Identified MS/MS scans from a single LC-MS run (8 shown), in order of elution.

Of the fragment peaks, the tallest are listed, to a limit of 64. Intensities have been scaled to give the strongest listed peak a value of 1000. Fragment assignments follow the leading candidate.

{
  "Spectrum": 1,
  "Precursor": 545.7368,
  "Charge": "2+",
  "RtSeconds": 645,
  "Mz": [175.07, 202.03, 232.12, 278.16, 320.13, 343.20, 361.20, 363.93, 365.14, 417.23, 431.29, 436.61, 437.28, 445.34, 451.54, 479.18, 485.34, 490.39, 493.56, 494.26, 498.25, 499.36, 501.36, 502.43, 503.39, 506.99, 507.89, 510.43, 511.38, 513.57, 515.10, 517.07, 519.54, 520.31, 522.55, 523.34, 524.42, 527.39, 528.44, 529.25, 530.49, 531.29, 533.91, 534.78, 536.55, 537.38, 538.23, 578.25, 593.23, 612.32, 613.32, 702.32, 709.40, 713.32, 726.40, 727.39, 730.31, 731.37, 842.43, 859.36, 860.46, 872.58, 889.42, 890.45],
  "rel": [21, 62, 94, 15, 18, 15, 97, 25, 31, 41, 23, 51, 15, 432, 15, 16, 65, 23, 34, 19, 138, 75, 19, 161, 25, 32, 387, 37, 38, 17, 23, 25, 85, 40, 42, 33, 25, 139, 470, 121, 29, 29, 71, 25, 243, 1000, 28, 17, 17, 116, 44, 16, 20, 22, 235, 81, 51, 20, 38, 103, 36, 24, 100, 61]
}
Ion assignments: 175.07: y1 +R; 232.12: y2 +G; 361.20: y3 +E; 498.25: y4 +H; 612.32: y5 +N; 726.40: y6 +N; 889.42: y7 +Y; 445.34: y7^2; 502.43: y8^2 +N; 202.03: b2 +SN; 365.14: b3 +Y; 479.18: b4 +N; 593.23: b5 +N; 730.31: b6 +H; 859.36: b7 +E; 713.32: b6-NH3; 536.55: prec-H2O^2; 613.32: y5 13C; 727.39: y6 13C; 731.37: b6 13C; 860.46: b7 13C; 890.45: y7 13C
Peptide: SNYNNHEGR, probability 0.99
Modifications: none
Precursor neutral mass: 1089.459 Da
Residues whose order the peaks leave open: none

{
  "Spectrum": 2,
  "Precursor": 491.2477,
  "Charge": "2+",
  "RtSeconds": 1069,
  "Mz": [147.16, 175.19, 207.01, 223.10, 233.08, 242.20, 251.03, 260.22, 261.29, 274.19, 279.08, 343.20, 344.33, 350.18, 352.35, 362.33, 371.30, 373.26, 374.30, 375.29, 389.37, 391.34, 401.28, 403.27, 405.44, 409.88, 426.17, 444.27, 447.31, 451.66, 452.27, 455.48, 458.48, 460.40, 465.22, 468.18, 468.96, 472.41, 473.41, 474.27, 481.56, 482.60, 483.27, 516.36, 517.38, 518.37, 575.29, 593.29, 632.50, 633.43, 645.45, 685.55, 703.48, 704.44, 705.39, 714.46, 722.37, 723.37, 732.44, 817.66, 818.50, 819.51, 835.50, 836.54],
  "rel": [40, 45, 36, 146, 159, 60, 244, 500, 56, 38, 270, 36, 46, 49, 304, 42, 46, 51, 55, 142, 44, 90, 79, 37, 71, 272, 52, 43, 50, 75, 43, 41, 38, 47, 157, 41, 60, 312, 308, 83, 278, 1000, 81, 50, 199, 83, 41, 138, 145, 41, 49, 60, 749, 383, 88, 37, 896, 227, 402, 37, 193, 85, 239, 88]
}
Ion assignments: 147.16: y1 +K; 260.22: y2 +I; 389.37: y3 +E; 517.38: y4 +K; 632.50: y5 +D; 703.48: y6 +A; 352.35: y6^2; 818.50: y7 +D; 409.88: y7^2; 279.08: b2 +YD; 350.18: b3 +A; 465.22: b4 +D; 593.29: b5 +K; 722.37: b6 +E; 835.50: b7 +I; 242.20: y2-H2O; 371.30: y3-H2O; 685.55: y6-H2O; 447.31: b4-H2O; 575.29: b5-H2O; 482.60: prec-H2O^2; 518.37: y4 13C; 633.43: y5 13C; 704.44: y6 13C; 723.37: b6 13C; 819.51: y7 13C; 836.54: b7 13C
Peptide: YDADKEIK, probability 0.99
Modifications: none
Precursor neutral mass: 980.481 Da
Residues whose order the peaks leave open: none

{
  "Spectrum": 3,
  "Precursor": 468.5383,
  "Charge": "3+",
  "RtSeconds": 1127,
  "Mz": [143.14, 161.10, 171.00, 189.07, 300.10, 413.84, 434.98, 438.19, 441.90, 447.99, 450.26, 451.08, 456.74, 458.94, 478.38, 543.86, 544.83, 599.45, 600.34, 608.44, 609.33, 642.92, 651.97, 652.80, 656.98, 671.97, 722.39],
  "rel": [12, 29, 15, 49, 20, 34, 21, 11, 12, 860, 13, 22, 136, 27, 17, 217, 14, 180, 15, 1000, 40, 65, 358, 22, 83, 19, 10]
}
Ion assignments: 413.84: y7^2; 543.86: y9^2 +ME; 608.44: y10^2 +E; 651.97: y11^2 +S; 434.98: y11^3; 189.07: b2 +TS; 599.45: y10-H2O^2; 642.92: y11-H2O^2; 300.10: b3-H2O; 161.10: a2
Peptide: TSEMEYDKESGK, probability 0.99
Modifications: none
Precursor neutral mass: 1402.593 Da
Residues whose order the peaks leave open: M4-E5, Y6-K12

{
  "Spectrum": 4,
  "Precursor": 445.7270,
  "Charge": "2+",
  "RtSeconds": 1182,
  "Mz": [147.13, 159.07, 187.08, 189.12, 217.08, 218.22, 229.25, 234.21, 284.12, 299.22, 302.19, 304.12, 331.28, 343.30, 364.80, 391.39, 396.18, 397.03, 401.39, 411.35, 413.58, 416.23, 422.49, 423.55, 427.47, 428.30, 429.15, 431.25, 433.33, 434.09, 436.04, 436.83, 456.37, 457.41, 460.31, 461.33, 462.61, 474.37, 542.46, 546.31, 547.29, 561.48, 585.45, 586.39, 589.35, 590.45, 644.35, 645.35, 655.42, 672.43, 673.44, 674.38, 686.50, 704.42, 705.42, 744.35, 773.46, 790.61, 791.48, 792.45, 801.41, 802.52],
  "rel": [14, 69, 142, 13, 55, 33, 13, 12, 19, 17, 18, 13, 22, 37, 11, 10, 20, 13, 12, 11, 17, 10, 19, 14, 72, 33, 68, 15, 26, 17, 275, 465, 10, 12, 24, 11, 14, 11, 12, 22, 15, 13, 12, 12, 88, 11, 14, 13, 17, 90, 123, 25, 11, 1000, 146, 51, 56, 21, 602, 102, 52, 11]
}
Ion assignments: 218.22: y2 +AK; 331.28: y3 +L; 460.31: y4 +E; 589.35: y5 +E; 704.42: y6 +D; 791.48: y7 +S; 396.18: y7^2; 187.08: b2 +VS; 673.44: b6; 744.35: b7 +A; 773.46: y7-H2O; 159.07: a2; 436.83: prec-H2O^2; 590.45: y5 13C; 674.38: b6 13C; 705.42: y6 13C; 792.45: y7 13C
Peptide: VSDEELAK, probability 0.99
Modifications: none
Precursor neutral mass: 889.439 Da
Residues whose order the peaks leave open: none

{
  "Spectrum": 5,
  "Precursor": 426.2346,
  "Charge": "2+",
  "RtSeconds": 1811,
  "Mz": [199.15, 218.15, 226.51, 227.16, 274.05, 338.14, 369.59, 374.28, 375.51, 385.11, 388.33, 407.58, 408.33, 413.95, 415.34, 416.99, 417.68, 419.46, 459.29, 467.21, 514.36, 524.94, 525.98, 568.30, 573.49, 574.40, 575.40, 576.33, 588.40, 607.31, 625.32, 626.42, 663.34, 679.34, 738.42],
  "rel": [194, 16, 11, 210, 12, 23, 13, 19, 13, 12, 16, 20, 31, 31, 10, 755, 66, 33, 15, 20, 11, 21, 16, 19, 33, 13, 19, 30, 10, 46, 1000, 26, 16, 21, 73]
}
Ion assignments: 338.14: y2 +YR; 467.21: y3 +E; 625.32: y5 +GT; 738.42: y6 +L; 227.16: b2 +IL; 607.31: y5-H2O; 199.15: a2; 416.99: prec-H2O^2; 626.42: y5 13C
Peptide: ILGTEYR, probability 0.99
Modifications: none
Precursor neutral mass: 850.455 Da
Residues whose order the peaks leave open: G3-T4, Y6-R7

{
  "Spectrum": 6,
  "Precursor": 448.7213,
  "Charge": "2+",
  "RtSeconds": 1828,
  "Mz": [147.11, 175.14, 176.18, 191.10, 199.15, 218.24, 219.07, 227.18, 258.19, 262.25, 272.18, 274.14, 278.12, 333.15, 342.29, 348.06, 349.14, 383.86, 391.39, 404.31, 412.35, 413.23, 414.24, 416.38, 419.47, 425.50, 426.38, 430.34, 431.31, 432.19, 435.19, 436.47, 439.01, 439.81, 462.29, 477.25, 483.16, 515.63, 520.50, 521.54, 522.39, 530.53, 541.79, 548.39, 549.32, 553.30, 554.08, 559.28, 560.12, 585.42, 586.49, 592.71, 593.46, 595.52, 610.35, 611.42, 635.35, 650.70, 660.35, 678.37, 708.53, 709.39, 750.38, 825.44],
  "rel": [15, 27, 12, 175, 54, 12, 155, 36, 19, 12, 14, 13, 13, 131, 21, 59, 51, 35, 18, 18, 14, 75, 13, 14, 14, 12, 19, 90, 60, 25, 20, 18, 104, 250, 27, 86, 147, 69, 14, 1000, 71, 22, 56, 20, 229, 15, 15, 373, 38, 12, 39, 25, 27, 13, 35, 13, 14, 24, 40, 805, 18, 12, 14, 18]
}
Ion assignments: 462.29: y4; 549.32: y5 +S; 678.37: y6 +E; 413.23: y7^2 +F; 219.07: b2 +AF; 348.06: b3 +E; 548.39: b5 +SL; 660.35: y6-H2O; 191.10: a2; 439.81: prec-H2O^2
Peptide: AFESLSDK, probability 0.99
Modifications: none
Precursor neutral mass: 895.428 Da
Residues whose order the peaks leave open: S6-K8

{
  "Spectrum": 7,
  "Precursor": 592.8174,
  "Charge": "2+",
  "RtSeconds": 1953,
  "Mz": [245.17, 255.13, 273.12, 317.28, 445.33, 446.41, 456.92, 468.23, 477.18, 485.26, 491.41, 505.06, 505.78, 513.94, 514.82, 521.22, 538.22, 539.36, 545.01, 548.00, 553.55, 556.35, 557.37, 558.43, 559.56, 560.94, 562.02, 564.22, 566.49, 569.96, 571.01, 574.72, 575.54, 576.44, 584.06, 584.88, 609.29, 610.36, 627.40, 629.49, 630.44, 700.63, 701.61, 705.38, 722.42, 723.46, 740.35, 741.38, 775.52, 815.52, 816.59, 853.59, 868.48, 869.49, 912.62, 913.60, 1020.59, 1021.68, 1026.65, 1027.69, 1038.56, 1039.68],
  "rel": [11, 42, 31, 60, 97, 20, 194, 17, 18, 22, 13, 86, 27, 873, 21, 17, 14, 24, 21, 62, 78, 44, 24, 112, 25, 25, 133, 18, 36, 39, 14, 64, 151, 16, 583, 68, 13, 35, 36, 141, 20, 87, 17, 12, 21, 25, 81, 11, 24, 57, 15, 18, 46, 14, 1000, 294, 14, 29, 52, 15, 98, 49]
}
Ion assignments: 317.28: y3 +GIK; 445.33: y4 +Q; 558.43: y5 +I; 629.49: y6 +A; 700.63: y7 +A; 815.52: y8 +D; 912.62: y9 +P; 456.92: y9^2; 1026.65: y10 +N; 513.94: y10^2; 273.12: b3 +GTN; 485.26: b5 +PD; 556.35: b6 +A; 627.40: b7 +A; 740.35: b8 +I; 868.48: b9 +Q; 1038.56: b11 +GI; 505.06: y10-H2O^2; 255.13: b3-H2O; 539.36: b6-NH3; 610.36: b7-NH3; 722.42: b8-H2O; 723.46: b8-NH3; 1021.68: b11-NH3; 584.06: prec-H2O^2; 446.41: y4 13C; 559.56: y5 13C; 630.44: y6 13C; 701.61: y7 13C; 741.38: b8 13C; 816.59: y8 13C; 869.49: b9 13C; 913.60: y9 13C; 1027.69: y10 13C; 1039.68: b11 13C
Peptide: GTNPDAAIQGIK, probability 0.99
Modifications: none
Precursor neutral mass: 1183.620 Da
Residues whose order the peaks leave open: G1-T2, G10-I11

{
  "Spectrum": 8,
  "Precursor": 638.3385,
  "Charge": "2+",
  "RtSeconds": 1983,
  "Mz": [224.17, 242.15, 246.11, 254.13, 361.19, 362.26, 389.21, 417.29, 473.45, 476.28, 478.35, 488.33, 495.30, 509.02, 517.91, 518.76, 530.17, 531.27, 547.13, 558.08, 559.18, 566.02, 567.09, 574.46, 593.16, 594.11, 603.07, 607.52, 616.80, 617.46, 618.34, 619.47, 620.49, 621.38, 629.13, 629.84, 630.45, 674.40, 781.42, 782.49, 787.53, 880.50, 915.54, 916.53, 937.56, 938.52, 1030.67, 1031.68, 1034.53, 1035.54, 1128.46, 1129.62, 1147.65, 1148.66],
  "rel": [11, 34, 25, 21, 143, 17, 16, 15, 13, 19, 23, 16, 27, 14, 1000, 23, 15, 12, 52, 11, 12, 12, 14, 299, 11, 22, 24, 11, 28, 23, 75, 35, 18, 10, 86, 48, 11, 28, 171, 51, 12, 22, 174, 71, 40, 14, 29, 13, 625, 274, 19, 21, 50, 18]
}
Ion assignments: 246.11: y2 +RA; 361.19: y3 +D; 547.13: y5 +AD; 618.34: y6 +A; 781.42: y7 +Y; 880.50: y8 +V; 937.56: y9 +G; 1034.53: y10 +P; 517.91: y10^2; 1147.65: y11 +L; 574.46: y11^2; 242.15: b2 +KL; 495.30: b5 +PGV; 915.54: b9; 1030.67: b10 +D; 1129.62: y11-H2O; 478.35: b5-NH3; 629.13: prec-H2O^2; 362.26: y3 13C; 619.47: y6 13C; 916.53: b9 13C; 938.52: y9 13C; 1031.68: b10 13C; 1035.54: y10 13C; 1148.66: y11 13C
Peptide: KLPGVYAADDRA, probability 0.99
Modifications: none
Precursor neutral mass: 1274.662 Da
Residues whose order the peaks leave open: A8-D9, R11-A12

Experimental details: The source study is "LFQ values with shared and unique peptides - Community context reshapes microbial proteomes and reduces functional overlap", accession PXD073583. Cell pellets sonicated, proteins separated by SDS-PAGE with in-gel digestion, or S-Trap plus basic pH reversed-phase fractionation for pairwise pellets; supernatants enriched with StrataClean beads then gel. C18 nanoLC, CID data-dependent MS/MS on LTQ Orbitrap, Velos Pro or Elite. Sample conditions: medium: YCFA medium. Proteins were digested with trypsin. Fragmented by CID. Fragment masses are of low resolution, good to about 0.5 m/z.